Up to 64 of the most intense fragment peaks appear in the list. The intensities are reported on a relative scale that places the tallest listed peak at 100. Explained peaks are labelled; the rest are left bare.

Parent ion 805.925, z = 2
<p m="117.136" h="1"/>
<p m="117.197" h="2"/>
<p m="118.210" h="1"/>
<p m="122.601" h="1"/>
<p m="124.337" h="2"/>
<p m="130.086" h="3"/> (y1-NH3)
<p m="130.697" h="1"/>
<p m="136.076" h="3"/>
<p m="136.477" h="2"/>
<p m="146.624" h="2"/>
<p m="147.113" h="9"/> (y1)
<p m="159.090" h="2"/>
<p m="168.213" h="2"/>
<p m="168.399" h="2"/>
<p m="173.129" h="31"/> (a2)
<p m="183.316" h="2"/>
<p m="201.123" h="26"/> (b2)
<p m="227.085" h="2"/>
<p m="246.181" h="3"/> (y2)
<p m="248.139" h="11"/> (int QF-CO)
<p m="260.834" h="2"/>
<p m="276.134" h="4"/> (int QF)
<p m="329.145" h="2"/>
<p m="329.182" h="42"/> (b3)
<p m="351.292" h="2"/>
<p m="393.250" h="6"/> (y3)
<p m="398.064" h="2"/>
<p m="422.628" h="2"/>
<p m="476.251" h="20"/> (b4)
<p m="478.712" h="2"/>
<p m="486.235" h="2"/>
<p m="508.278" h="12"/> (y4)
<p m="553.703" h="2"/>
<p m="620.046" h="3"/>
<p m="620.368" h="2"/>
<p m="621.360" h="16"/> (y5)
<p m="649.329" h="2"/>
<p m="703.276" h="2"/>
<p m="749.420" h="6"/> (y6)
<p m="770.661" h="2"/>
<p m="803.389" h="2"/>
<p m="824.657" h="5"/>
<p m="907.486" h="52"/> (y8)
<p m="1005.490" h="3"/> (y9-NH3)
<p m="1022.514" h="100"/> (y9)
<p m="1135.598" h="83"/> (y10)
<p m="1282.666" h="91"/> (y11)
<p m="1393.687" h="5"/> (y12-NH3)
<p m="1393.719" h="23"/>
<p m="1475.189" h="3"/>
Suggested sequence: SLQFLDGTQLDFVK
Confidence: firm
Alternatives: none
Mods: none; Formula: C74H115N17O23; Bonds covered: 11 of 13

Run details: Digestion enzyme: trypsin. The instrument in this experiment was Orbitrap Fusion Lumos. Fragment m/z values are singly charged equivalents where a charge could be assigned, and as recorded otherwise.